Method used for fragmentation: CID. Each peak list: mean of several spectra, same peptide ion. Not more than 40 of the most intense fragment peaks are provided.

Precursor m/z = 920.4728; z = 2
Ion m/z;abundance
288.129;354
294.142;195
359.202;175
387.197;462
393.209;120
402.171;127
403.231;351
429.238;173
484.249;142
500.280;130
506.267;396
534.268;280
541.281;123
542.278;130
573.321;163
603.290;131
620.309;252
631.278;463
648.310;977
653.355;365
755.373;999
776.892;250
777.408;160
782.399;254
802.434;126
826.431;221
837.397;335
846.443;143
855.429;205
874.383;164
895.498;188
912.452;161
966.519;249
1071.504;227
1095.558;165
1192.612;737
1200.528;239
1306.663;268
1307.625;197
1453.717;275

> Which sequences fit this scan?
MGVVFNPEALELFVM[+15.9949]K, 0.99

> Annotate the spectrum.
294.142 → y2 +M[+15.9949]K
393.209 → y3 +V
653.355 → y5 +LF
782.399 → y6 +E
895.498 → y7 +L
966.519 → y8 +A
1095.558 → y9 +E
1192.612 → y10 +P
1306.663 → y11 +N
1453.717 → y12 +F
776.892 → y13 2+ +V
826.431 → y14 2+ +V
288.129 → b3 +MGV
387.197 → b4 +V
534.268 → b5 +F
648.310 → b6 +N
874.383 → b8 +PE
846.443 → y15-NH3 2+
631.278 → b6-NH3
359.202 → a4
506.267 → a5
620.309 → a6
403.231 → internal GVVF